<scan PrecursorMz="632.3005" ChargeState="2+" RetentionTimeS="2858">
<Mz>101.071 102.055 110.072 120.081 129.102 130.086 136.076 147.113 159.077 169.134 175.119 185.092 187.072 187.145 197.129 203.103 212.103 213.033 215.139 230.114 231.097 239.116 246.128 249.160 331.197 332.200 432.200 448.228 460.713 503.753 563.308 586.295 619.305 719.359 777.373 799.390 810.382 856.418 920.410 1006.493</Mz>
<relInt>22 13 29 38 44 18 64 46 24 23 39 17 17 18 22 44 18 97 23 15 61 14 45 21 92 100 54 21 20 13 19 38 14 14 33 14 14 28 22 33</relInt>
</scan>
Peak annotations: y1 = 175.119; y5 = 619.305; y7++ = 432.200; y8 = 920.410; y8++ = 460.713; b2 = 231.097; y7-CH4SO = 799.390; y8-CH4SO = 856.418; a2 = 203.103; E immonium = 102.055
Likeliest peptide: TELGPM(ox)SEVER
How sure: firm
Chemical formula: C51H86N14O21S | Theoretical neutral mass: 1262.5813 Da | Precursor error: +4.1 ppm | Explained intensity: 24% | Observed mass: 1262.586 Da | Residues the ladder does not order: T1-E2, P5-M6, S7-E10

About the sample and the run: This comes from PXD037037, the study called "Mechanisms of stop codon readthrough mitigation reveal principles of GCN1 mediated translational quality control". The study's record names Caenorhabditis elegans and Homo sapiens. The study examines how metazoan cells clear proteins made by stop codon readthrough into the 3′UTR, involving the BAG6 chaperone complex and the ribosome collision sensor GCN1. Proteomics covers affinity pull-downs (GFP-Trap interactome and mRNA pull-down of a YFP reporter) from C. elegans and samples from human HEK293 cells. The digest was prepared with trypsin. Recorded with HCD fragmentation (instrument: Q Exactive HF).